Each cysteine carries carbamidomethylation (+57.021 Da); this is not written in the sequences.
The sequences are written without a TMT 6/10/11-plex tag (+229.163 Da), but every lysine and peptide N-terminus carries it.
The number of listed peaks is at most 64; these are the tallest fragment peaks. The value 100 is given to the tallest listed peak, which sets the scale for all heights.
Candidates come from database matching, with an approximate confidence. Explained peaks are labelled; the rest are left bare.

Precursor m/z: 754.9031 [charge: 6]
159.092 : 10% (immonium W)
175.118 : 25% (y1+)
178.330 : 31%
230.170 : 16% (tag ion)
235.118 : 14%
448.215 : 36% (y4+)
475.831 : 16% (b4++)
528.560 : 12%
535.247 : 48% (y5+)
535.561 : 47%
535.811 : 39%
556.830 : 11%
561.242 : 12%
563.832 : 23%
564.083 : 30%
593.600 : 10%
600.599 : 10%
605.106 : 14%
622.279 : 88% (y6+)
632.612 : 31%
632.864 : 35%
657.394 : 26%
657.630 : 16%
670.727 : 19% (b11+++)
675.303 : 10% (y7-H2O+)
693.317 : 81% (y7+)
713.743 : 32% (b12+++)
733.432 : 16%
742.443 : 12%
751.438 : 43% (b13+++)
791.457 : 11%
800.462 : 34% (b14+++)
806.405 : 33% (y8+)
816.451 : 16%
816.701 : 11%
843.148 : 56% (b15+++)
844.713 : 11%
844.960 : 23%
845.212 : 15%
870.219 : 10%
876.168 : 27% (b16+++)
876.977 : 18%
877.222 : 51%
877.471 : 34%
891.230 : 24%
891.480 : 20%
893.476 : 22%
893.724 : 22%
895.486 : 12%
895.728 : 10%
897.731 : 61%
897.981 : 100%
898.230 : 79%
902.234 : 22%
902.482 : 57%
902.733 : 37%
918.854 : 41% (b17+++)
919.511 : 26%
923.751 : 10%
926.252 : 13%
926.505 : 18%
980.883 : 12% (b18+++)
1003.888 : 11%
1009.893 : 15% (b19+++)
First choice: LKLHSFESHKDEIFQVQWSPHNETILASSGTDR (confident)
Molecular formula: C194[13C]12H318N51[15N]3O60
Precursor error: -1.2 ppm
Share of listed intensity explained: 36%
Bond coverage: 16 of 32
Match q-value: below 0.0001
Protein match: Histone-binding protein RBBP4 (RBBP4, Q09028)
Residues: 308-340
Taxon: Homo sapiens
Residues the ladder does not order: L1-H4, S5-D11, P20-I25, G30-D32

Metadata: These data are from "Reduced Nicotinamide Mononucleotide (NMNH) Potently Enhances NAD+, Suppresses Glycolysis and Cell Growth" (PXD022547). Sample species: Homo sapiens. Sample details: material: cultured cells. Proteins were subjected to digestion with trypsin. MS/MS on Orbitrap Fusion Lumos, fragmentation by HCD.